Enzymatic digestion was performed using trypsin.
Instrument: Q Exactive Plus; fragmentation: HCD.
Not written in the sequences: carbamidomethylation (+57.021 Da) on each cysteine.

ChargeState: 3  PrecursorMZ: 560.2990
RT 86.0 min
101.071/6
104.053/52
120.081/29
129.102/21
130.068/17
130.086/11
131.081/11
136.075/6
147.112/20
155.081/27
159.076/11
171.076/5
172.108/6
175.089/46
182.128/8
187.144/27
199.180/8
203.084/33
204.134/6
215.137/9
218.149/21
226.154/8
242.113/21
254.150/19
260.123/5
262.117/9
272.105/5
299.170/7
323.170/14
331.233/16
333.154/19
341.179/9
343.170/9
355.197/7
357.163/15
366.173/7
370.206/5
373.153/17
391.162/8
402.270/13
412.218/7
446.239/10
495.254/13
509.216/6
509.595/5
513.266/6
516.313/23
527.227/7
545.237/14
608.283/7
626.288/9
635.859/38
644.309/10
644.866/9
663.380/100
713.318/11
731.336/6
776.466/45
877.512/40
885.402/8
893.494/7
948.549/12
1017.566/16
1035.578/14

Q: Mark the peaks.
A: 104.053: imm(M); 120.081: imm(F); 129.102: y1-H2O; 130.086: y1-NH3; 131.081: int(AS-CO); 147.112: y1; 155.081: int(PG); 159.076: int(AS); 175.089: a2; 187.144: int(TL-CO); 203.084: b2; 215.137: int(TL); 218.149: y2; 242.113: int(AST-H2O); 254.150: int(PGV); 260.123: int(AST); 262.117: int(FN); 272.105: b3-H2O; 299.170: int(NAL); 331.233: y3; 333.154: int(FNA); 341.179: int(PGVS); 355.197: int(TPGV); 370.206: int(NALA); 373.153: b4-H2O; 391.162: b4; 402.270: y4; 412.218: int(PGVSA); 446.239: int(LFNA); 513.266: int(PGVSAT); 516.313: y5; 527.227: b6-H2O; 545.237: b6; 626.288: b7-H2O; 635.859: y13-H2O^2; 644.309: b7; 644.866: y13^2; 663.380: y6; 731.336: b8; 776.466: y7; 877.512: y8; 948.549: y9; 1017.566: y10-H2O; 1035.578: y10

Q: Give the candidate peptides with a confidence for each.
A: {"MASTPGVSATLFNALAK": "99%"}

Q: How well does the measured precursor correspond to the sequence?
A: The theoretical value, m/z 560.2993, yields a relative error of -0.5 ppm.

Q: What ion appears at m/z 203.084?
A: m/z 203.084 represents b2, namely the first 2 residues (MA), charge 1+.

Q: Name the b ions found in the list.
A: b2, b4, b6, b7 and b8.

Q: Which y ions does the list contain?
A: y1, y2, y3, y4, y5, y6, y7, y8, y9, y10 and y13.